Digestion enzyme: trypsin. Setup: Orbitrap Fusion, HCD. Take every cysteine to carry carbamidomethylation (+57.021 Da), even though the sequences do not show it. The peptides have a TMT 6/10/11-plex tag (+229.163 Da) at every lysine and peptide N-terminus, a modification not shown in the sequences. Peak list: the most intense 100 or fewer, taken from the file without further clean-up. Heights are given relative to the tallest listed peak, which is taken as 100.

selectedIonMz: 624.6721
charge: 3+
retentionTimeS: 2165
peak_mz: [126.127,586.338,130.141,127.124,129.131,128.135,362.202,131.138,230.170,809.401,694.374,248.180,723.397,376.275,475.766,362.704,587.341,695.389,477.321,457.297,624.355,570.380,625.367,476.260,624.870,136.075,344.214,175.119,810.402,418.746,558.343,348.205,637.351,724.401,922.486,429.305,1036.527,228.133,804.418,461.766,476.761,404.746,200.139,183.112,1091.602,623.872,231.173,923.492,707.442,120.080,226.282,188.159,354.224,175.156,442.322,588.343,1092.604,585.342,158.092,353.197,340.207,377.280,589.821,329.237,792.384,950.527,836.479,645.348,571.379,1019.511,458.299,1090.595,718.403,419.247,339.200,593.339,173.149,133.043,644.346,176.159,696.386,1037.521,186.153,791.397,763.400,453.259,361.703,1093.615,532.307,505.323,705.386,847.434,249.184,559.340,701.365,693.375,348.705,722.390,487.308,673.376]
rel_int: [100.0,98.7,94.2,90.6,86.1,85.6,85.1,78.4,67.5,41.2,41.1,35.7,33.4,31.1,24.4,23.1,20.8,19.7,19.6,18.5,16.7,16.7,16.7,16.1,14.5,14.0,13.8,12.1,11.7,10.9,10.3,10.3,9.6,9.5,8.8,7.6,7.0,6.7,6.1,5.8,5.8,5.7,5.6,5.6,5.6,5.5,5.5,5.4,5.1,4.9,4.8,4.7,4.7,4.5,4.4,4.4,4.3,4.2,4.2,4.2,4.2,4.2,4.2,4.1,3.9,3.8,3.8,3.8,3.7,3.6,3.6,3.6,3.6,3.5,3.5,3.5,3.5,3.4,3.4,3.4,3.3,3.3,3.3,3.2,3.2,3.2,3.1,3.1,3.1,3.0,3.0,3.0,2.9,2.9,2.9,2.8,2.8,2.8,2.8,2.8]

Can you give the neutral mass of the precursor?
1870.994 Da, found by subtracting 1.00728 from the m/z and multiplying the difference by 3.

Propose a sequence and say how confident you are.
NIEHLNLN[+0.9840]GCTK
Chance of being right: 99%

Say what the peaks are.
126.13 reporter, 127.12 reporter, 128.14 reporter, 129.13 reporter, 130.14 reporter, 131.14 reporter, 133.04 imm(C(cam)), 200.14 LN-CO internal, 228.13 LN internal, 230.17 cleaved tag, 231.17 cleaved tag 13C, 344.21 b1, 353.20 b4-H2O^2, 362.20 b4^2, 362.70 b4^2 13C, 376.28 y1, 377.28 y1 13C, 418.75 b5^2, 419.25 b5^2 13C, 429.31 a2, 457.30 b2, 458.30 b2 13C, 475.77 b6^2, 477.32 y2, 532.31 b7^2, 558.34 a3, 586.34 b3, 587.34 b3 13C, 588.34 b3 13C2, 589.82 b8^2, 637.35 y3, 694.37 y4, 705.39 b4-H2O, 723.40 b4, 724.40 b4 13C, 791.40 y5-H2O, 809.40 y5, 810.40 y5 13C, 836.48 b5, 922.49 y6, 923.49 y6 13C, 950.53 b6, 1036.53 y7

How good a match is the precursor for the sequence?
Expected m/z 624.6732; deviation -1.7 ppm.

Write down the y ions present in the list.
y1, y2, y3, y4, y5, y6 and y7.

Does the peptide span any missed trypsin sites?
None were missed.

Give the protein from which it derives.
F-box/LRR-repeat protein 2 (FBXL2, Q9UKC9), residues 105 to 116.